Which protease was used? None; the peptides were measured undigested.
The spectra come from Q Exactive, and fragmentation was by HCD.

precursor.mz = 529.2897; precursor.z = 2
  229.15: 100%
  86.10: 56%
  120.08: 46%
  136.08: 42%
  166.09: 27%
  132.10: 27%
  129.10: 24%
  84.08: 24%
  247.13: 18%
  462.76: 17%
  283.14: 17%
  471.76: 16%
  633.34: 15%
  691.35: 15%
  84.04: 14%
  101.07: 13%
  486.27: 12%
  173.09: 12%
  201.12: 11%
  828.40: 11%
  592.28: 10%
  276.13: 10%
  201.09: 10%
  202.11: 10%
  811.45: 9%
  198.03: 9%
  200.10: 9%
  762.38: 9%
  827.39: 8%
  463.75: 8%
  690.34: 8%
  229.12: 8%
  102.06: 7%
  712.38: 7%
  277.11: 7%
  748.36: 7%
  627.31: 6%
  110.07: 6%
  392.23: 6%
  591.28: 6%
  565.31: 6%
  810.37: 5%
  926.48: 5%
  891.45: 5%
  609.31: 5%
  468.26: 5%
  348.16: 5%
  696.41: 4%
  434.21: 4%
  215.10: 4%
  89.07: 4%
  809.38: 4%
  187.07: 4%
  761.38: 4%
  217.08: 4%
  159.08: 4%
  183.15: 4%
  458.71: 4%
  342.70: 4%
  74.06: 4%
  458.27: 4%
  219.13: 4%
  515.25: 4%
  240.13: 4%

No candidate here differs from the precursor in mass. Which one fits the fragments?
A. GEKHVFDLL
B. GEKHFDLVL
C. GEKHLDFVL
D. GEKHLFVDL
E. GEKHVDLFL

Select D (GEKHLFVDL).

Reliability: 0.98
Identified fragments:
84.04,Imm-E-H2O
84.08,Imm-K-NH3
86.10,Imm-L/I
102.06,Imm-E
110.07,Imm-H
120.08,Imm-F
132.10,y1+
159.08,a2+
187.07,b2+
229.12,y2-H2O+
247.13,y2+
434.21,b4-H2O+
565.31,b5+
712.38,b6+
811.45,b7+
926.48,b8+